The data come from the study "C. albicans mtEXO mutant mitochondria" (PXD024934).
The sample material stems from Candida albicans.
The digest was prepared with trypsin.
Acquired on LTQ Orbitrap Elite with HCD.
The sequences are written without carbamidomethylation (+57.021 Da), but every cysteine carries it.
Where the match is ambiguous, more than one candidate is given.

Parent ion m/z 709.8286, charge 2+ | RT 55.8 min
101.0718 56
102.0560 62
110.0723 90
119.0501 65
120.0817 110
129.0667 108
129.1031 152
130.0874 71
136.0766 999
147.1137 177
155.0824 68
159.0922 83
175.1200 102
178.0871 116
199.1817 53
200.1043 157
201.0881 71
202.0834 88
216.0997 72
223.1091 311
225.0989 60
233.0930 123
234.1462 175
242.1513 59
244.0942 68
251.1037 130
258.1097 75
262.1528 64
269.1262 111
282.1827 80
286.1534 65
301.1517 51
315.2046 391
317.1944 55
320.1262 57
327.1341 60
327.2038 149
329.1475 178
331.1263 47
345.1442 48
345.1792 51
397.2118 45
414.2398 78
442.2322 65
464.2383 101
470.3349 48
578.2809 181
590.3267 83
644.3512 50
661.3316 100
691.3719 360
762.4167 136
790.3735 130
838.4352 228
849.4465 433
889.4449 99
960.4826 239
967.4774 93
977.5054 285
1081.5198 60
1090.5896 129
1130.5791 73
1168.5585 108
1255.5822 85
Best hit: YSSNEFLNTESK
Confidence in the match: confident
Mods: none
Calculated monoisotopic mass: 1417.6361 Da
Share of listed intensity explained: 48%
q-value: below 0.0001
Protein match: Amino acid transporter (GNP1, Q59RL1)
Location: 28-39
Order not shown by the fragments: T9-E10
Marked peaks: 136.0766 immonium Y; 691.3719 y6; 223.1091 a2; 838.4352 y7; 578.2809 y5; 147.1137 y1; 234.1462 y2; 129.1031 y1-H2O; 251.1037 b2; 233.0930 b2-H2O; 120.0817 immonium F; 1168.5585 y10; 464.2383 y4; 967.4774 y8; 202.0834 internal SN; 1255.5822 y11; 216.0997 internal NT; 130.0874 y1-NH3; 244.0942 internal NE; 102.0560 immonium E; 1081.5198 y9; 327.1341 internal NTE-H2O; 320.1262 b3-H2O; 345.1792 y3-H2O; 345.1442 internal NTE; 331.1263 internal SNE